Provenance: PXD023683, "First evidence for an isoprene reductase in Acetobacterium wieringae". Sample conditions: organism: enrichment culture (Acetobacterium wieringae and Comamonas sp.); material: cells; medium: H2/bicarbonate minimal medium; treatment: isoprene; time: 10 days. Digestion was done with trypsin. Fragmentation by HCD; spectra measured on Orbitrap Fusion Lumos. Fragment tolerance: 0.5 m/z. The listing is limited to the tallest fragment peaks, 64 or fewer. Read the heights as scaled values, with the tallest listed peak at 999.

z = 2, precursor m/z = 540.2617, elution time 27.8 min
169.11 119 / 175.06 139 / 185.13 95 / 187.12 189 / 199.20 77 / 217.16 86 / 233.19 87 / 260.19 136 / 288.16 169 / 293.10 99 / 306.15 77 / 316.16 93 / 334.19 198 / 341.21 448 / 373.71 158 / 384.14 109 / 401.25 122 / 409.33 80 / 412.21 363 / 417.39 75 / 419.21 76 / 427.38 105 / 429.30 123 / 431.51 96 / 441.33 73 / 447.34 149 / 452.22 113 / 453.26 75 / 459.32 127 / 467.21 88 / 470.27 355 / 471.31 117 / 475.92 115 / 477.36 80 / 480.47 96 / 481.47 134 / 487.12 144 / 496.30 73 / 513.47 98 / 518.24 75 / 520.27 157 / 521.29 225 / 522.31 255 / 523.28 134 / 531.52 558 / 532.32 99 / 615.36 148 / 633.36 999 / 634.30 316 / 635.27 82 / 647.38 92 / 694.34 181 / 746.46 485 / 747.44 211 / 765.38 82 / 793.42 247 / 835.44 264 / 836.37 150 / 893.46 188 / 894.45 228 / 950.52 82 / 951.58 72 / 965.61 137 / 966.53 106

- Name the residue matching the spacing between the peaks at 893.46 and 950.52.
  Taking the difference yields 57.06, in agreement with glycine (G), residue mass 57.02.

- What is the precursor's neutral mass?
  1078.509 Da = 2 × (m/z − 1.00728).

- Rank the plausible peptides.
  1) EGFLYEGHK (prob. 99%)

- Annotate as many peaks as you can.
  169.11 is b2-H2O+ | 187.12 is b2+ | 306.15 is a3+ | 316.16 is b3-H2O+ | 334.19 is b3+ | 341.21 is y3+ | 373.71 is y6++ | 419.21 is a4+ | 429.30 is b4-H2O+ | 447.34 is b4+ or y7++ | 452.22 is y4-H2O+ | 470.27 is y4+ | 471.31 is y4+ isotope | 475.92 is y8++ | 531.52 is precursor-H2O++ | 615.36 is y5-H2O+ | 633.36 is y5+ | 634.30 is y5+ isotope | 746.46 is y6+ | 747.44 is y6+ isotope | 893.46 is y7+ | 950.52 is y8+

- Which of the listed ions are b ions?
  b2 and b3.

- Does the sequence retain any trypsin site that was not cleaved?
  Zero missed sites.